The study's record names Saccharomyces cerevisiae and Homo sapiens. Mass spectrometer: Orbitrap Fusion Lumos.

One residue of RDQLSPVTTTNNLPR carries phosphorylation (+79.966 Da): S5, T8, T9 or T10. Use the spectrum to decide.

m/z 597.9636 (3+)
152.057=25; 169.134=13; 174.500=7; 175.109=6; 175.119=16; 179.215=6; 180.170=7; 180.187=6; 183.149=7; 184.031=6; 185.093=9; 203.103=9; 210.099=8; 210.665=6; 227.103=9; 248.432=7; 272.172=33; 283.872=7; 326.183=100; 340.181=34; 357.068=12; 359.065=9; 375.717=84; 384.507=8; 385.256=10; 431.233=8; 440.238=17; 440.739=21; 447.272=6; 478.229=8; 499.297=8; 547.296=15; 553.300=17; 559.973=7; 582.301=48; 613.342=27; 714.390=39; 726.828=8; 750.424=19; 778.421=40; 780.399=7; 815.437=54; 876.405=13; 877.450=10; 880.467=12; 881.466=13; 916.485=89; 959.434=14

The modification lies on S5, hence RDQLS(+79.97)PVTTTNNLPR. The ion evidence from b7 at 876.405 and y8 at 916.485 matches a modified S5 and not a modification on T8. There is a fit between y7 at 815.437, b7 at 876.405 and y8 at 916.485 and S5, and none between y7 at 815.437, b7 at 876.405 and y8 at 916.485 and T9. Localization to S5 is in line with y6 at 714.390, y7 at 815.437 and y8 at 916.485; localization to T10 is not.

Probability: 99%
Peak assignments: int TT-28 (175.11) | y1 (175.12) | int TT-18 (185.09) | int TT (203.10) | y2 (272.17) | b6-98^2 (340.18) | y3 (385.26) | b8-98^2 (440.24) | y4 (499.30) | b5-98 (582.30) | y5 (613.34) | y6 (714.39) | b7-98 (778.42) | y7 (815.44) | b7 (876.41) | y8 (916.49) | b8-18 (959.43)